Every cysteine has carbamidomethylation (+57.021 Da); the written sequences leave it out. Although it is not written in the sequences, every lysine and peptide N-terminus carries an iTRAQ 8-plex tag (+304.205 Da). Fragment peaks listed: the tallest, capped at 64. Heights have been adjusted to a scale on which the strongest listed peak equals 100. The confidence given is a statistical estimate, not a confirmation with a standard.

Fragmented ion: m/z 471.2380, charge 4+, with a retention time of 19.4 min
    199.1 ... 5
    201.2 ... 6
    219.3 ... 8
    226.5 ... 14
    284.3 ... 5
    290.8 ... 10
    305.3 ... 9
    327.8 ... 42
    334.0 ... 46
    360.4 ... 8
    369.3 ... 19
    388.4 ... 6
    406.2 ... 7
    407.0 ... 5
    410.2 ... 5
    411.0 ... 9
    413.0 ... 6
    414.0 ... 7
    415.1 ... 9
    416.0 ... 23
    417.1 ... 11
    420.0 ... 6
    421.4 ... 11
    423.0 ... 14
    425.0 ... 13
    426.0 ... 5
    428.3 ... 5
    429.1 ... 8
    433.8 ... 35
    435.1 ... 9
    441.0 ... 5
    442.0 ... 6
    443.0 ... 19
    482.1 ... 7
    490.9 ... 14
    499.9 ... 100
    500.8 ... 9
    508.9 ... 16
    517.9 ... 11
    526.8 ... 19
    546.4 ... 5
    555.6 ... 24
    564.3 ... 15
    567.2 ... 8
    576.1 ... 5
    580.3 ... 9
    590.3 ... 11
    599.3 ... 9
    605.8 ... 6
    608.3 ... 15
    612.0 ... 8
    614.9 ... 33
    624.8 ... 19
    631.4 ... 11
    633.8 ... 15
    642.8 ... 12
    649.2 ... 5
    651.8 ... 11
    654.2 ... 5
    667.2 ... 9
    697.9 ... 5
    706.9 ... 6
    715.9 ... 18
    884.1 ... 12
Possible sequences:
1. M(+15.99)DSTEPAYSEK, probability 99%
Modified residues: oxidation on M1
Chemical formula: C66[13C]14H128N18[15N]2O29S
Mass error: -3.1 ppm
Share of listed intensity explained: 45%
Backbone bonds with an ion: 8 of 10
Neutral mass: 1880.923 Da
Annotated peaks: y2^2+ 290.8, b3^2+ 327.8, y4^2+ 416.0, b5-18^2+ 433.8, y6^2+ 499.9, b7-18^2+ 517.9, b7^2+ 526.8, y7^2+ 564.3, b2 567.2, y2 580.3, b8-18^2+ 599.3, b8^2+ 608.3, y8^2+ 614.9, b9-18^2+ 642.8, b9^2+ 651.8, b3 654.2, y3 667.2, y10^2+ 715.9

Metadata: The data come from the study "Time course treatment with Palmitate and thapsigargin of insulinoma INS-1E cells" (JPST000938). The sample analysed here came from Rattus rattus. Experimental condition: material: INS-1E insulinoma cells; strain: INS-1E. The digest was prepared with trypsin. The fragmentation method was CID, and the measurements were made on LTQ Orbitrap Velos. Fragment masses are of low resolution, good to about 0.5 m/z.